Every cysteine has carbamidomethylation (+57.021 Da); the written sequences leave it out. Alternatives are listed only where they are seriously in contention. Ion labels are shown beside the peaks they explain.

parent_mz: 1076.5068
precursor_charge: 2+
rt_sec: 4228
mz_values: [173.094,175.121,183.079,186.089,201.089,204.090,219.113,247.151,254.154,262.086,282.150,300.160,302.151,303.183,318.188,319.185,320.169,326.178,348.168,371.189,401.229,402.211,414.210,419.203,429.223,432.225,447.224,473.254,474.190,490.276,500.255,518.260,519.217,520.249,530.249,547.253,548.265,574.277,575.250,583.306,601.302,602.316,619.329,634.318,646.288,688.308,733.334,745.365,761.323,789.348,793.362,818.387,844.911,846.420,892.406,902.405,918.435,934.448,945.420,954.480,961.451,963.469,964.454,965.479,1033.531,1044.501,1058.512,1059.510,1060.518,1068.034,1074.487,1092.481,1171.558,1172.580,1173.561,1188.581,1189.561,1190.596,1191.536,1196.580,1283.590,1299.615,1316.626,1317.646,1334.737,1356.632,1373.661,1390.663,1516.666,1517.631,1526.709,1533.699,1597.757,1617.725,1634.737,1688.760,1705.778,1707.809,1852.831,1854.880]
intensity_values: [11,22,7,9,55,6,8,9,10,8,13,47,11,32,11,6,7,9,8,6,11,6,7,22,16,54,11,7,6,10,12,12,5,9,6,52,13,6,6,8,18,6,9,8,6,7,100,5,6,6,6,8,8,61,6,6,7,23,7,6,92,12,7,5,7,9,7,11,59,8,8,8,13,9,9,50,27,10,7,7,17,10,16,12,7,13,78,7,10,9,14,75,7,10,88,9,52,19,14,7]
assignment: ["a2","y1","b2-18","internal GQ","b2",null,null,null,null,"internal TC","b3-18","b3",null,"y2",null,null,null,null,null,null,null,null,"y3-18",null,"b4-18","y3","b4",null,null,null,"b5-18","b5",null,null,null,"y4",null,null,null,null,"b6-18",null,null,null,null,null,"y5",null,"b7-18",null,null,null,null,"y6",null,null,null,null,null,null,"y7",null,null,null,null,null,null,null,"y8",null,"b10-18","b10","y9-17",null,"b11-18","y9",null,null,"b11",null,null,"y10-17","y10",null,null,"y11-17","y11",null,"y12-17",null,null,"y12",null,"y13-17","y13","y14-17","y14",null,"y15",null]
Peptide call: EAVFATCGQQVDIWDEQR
Match probability: 99%
Next best: n/a
Modifications: only the fixed ones; Molecular formula: C92H138N26O32S; Monoisotopic mass: 2150.9691 Da; Precursor error: +13.9 ppm; Share of listed intensity explained: 68%; Bonds covered: 16 of 17; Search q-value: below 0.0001; Taxon: Homo sapiens; Measured neutral mass: 2150.999 Da

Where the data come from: The sample originates from Homo sapiens. Conditions of this sample: strain: HK-2; material: cells. The digestion used trypsin. Which instrument and fragmentation? Q Exactive and HCD.